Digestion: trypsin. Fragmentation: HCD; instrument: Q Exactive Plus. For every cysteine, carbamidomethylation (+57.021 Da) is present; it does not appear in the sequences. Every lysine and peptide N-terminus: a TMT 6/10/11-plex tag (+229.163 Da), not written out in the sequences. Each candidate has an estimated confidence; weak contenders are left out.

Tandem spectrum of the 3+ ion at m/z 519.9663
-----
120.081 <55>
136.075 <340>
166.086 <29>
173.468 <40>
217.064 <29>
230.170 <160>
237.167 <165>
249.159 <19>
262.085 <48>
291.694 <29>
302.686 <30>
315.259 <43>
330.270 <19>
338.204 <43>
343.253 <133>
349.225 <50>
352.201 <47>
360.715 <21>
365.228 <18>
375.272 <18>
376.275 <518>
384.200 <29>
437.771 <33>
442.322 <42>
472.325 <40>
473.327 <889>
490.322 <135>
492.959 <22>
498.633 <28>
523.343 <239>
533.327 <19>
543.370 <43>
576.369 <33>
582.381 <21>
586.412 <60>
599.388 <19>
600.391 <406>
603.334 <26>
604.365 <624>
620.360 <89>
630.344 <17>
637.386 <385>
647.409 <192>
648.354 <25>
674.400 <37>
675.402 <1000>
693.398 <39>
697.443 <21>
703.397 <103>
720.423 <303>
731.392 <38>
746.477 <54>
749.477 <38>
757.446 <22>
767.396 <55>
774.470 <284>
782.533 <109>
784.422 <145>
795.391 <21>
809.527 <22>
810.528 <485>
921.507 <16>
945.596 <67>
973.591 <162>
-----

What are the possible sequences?
IFNAVM[Oxidation]NFK
Reliability: 0.99

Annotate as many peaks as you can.
376.275 is y1 | 523.343 is y2 | 637.386 is y3 | 784.422 is y4 | 343.253 is b1 | 490.322 is b2 | 604.365 is b3 | 675.402 is b4 | 774.470 is b5 | 921.507 is b6 | 620.360 is y3-17 | 720.423 is y4-64 | 767.396 is y4-17 | 384.200 is y4-17^2 | 757.446 is b5-17 | 315.259 is a1 | 576.369 is a3 | 647.409 is a4 | 746.477 is a5 | 498.633 is prec-64^3 | 262.085 is internal M[Oxidation]N | 120.081 is F immonium | 230.170 is whole tag

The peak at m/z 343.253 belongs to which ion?
m/z 343.253 is b1: the first residue (I), charge 1+.

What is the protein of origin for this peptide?
Elongation factor 2 (CTHT_0033570, G0S5T7, Chaetomium thermophilum), residues 286 to 294.

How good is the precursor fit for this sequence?
The theoretical m/z is 519.9670, which gives an error of -1.3 ppm.

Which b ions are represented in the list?
b1, b2, b3, b4, b5 and b6.